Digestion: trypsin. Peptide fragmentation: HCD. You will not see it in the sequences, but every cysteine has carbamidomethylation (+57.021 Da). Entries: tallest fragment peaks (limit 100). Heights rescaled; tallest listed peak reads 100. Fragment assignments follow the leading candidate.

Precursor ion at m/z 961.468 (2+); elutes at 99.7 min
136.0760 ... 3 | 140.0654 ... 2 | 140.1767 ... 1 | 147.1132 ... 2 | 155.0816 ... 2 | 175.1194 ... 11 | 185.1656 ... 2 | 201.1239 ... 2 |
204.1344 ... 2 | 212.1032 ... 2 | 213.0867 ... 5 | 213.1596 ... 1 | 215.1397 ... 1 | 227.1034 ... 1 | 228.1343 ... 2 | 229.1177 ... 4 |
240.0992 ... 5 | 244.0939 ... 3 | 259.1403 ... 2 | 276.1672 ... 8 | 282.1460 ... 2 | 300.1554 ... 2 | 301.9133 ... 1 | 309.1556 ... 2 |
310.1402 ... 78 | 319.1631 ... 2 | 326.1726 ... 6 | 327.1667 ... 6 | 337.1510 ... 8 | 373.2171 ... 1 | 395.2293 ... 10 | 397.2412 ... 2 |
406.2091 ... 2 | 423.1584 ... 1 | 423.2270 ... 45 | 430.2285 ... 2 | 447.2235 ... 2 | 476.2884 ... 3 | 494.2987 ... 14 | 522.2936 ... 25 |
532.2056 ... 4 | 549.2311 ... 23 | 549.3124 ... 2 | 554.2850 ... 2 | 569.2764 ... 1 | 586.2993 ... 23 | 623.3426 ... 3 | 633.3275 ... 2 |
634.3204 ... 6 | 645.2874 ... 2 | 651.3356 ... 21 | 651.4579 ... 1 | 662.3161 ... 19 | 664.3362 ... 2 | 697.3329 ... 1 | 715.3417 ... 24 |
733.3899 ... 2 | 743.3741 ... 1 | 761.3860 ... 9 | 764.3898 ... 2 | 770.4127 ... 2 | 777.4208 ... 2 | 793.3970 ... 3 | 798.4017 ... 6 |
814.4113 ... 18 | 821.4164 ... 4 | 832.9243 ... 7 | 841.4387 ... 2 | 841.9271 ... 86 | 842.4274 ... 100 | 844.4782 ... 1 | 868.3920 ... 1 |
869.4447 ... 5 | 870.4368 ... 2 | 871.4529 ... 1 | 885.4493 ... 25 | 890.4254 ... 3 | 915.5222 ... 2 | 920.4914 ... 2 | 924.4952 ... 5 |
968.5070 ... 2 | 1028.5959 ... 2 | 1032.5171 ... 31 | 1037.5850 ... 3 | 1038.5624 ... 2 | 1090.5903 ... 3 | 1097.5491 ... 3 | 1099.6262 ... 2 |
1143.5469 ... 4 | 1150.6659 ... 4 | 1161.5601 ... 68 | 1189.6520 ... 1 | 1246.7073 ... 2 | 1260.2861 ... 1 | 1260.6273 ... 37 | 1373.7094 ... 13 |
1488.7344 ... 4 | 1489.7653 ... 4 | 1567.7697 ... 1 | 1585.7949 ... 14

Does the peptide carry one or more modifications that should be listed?
Yes. On the peptide: cyclisation to pyroglutamate on the N-terminus.

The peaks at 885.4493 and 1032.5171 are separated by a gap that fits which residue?
The gap equals 147.0678 and corresponds to phenylalanine (F), which has a residue mass of 147.0684.

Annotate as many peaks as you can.
175.12 y1 +R; 276.17 y2 +T; 586.30 y4 +YF; 715.34 y5 +E; 814.41 y6 +V; 885.45 y7 +A; 1032.52 y8 +F; 1161.56 y9 +E; 1260.63 y10 +V; 1373.71 y11 +L; 1488.73 y12 +D; 1585.79 y13 +P; 793.40 y13(2+); 841.93 y14(2+) +P; 240.10 b2 +(pyro)-QQ; 337.15 b3 +P; 549.23 b5 +PD; 662.32 b6 +L; 761.39 b7 +V; 890.43 b8 +E; 259.14 y2-17; 406.21 y3-17; 569.28 y4-17; 697.33 y5-18; 1143.55 y9-18; 1567.77 y13-18; 832.92 y14-18(2+); 532.21 b5-17; 645.29 b6-17; 743.37 b7-18; 212.10 a2; 309.16 a3; 634.32 a6; 733.39 a7; 185.17 int. LV-28; 201.12 int. DL-28; 213.09 int. PD; 213.16 int. LV; 229.12 int. DL; 282.15 int. AVE-18; 300.16 int. AVE; 310.14 int. PPD; 326.17 int. PDL; 423.23 int. PPDL; 447.22 int. VEFA; 522.29 int. PPDLV; 554.29 int. PDLVE; 651.34 int. PPDLVE; 136.08 Y immonium; 842.43 y14(2+)+i

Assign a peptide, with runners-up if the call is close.
(pyro)-QQPPDLVEFAVEYFTR 99%
Probably mixed in: DQEGQDVLLFIDNIFR [z=2] - 244.09 b2; 549.31 y4; 924.50 y7; 1037.59 y8; 1150.67 y9